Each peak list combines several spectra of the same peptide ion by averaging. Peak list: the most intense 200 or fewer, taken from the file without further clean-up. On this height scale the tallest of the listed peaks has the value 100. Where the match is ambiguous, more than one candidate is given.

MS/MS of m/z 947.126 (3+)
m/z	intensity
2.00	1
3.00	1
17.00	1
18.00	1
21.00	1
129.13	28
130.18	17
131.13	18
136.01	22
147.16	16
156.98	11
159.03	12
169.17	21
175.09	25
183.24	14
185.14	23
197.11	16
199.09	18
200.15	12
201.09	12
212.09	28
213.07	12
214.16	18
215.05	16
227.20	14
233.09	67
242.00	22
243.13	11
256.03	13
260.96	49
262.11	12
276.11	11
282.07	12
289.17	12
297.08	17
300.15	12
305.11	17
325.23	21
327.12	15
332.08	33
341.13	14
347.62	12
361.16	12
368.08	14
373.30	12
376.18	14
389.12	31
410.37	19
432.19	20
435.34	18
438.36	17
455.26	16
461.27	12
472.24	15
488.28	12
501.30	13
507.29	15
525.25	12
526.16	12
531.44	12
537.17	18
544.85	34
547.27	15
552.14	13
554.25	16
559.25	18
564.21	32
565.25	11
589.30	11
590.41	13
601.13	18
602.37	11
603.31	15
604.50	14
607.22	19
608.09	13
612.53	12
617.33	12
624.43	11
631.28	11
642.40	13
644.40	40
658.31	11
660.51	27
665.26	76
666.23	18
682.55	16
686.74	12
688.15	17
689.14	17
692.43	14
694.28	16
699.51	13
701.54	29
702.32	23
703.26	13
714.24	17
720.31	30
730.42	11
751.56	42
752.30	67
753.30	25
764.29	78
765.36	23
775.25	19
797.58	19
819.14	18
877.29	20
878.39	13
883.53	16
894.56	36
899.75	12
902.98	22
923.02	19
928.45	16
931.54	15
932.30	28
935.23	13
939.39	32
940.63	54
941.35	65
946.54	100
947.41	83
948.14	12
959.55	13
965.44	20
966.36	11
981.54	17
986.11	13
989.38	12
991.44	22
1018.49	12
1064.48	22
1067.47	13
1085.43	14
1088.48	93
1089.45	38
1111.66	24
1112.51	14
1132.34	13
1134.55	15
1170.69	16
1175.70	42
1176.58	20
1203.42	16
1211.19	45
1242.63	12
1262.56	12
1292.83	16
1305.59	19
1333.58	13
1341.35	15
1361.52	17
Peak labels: 147.16 is y1 | 305.11 is y3 | 507.29 is y5 | 564.21 is y6 | 665.26 is y7 | 764.29 is y8 | 877.29 is y9 | 991.44 is y10 | 1088.48 is y11 | 544.85 is y11++ | 1203.42 is y12 | 1361.52 is y14 | 932.30 is y18++ | 981.54 is y19++ | 1111.66 is y21++ | 1175.70 is y23++ | 1211.19 is y24++ | 1292.83 is y25++ | 1341.35 is y26++ | 894.56 is y26+++ | 159.03 is b2 | 256.03 is b3 | 819.14 is b16++ | 941.35 is p-H2O+++ | 136.01 is imm(Y) | 565.25 is y6 M+1 | 666.23 is y7 M+1 | 1089.45 is y11 M+1
Candidates: {"SAPYAGAFLVKDEEGTDPNIVTGSDSAK": 0.99}
Formula: C123H191N31O46
Monoisotopic mass: 2838.3559 Da
Intensity explained: 27%

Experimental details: The origin of the sample is Zea mays. Peptide fragmentation: HCD. Fragment tolerance: 0.5 m/z.